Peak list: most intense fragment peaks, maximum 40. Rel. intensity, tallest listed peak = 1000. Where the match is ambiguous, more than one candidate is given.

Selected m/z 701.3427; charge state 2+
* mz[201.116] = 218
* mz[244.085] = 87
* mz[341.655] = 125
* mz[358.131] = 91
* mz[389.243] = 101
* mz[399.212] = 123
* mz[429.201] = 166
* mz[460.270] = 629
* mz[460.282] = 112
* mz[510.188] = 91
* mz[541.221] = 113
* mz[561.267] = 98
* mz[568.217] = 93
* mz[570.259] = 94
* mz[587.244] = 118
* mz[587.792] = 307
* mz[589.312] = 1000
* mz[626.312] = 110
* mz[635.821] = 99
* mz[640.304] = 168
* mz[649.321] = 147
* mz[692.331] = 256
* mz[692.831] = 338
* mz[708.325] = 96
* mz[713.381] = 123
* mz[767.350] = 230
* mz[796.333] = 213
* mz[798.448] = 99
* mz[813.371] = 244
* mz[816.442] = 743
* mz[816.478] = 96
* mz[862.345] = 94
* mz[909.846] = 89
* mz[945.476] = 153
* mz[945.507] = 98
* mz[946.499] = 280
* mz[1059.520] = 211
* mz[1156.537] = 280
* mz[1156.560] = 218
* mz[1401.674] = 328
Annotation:
ion	m/z
y_3	389.243
y_4	460.282
y_5	589.312
y_7	816.442
y_8	945.476
y_9	1059.520
b_7	813.371
y_7-H2O	798.448
y_10-NH3	1156.537
b_7-NH3	796.333
prec-H2O++	692.331
prec-NH3++	692.831
prec	1401.674
Top candidate: DLNNENLEALEK, probability 0.99
Modifications: none
Molecular formula: C58H96N16O24
Explained intensity: 49%
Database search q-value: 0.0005
Order not shown by the fragments: D1-N3, N6-L7, L10-K12

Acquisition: Protease: trypsin.